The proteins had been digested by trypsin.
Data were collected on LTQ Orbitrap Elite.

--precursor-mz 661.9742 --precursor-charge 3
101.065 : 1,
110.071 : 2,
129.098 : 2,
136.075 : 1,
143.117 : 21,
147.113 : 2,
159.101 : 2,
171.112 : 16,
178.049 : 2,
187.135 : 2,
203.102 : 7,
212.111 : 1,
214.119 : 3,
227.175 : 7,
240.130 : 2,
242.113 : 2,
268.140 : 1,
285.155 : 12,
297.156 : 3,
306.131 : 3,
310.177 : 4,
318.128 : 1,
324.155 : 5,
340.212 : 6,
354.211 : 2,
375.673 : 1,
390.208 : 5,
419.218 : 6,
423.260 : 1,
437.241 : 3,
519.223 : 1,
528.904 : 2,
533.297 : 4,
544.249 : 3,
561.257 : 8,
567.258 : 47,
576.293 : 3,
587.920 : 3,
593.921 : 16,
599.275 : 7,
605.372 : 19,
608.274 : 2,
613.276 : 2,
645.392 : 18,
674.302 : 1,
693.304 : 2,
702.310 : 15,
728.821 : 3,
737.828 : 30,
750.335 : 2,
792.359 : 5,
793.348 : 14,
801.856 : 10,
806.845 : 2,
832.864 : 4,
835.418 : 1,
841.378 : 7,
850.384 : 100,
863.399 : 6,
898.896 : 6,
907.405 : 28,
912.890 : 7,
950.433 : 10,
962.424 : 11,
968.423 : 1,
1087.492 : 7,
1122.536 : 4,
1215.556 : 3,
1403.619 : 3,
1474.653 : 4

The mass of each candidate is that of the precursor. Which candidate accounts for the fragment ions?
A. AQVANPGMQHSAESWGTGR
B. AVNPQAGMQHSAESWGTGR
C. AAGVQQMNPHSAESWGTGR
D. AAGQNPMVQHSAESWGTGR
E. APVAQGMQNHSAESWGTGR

B
b and y ion matches: 12 for A, 19 for B, 8 for C, 10 for D and 8 for E.

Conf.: 99%
Fragment ions: 390.208 (y4), 576.293 (y5), 792.359 (y7), 863.399 (y8), 950.433 (y9), 1087.492 (y10), 544.249 (y10++), 1215.556 (y11), 608.274 (y11++), 1403.619 (y13), 702.310 (y13++), 1474.653 (y14), 737.828 (y14++), 801.856 (y15++), 850.384 (y16++), 567.258 (y16+++), 907.405 (y17++), 171.112 (b2), 285.155 (b3), 561.257 (b11++), 599.275 (y11-H2O++), 693.304 (y13-H2O++), 728.821 (y14-H2O++), 793.348 (y15-NH3++), 841.378 (y16-H2O++), 898.896 (y17-NH3++), 143.117 (a2), 214.119 (internal VN), 297.156 (internal PQA), 613.276 (internal PQAGMQ), 110.071 (H immonium)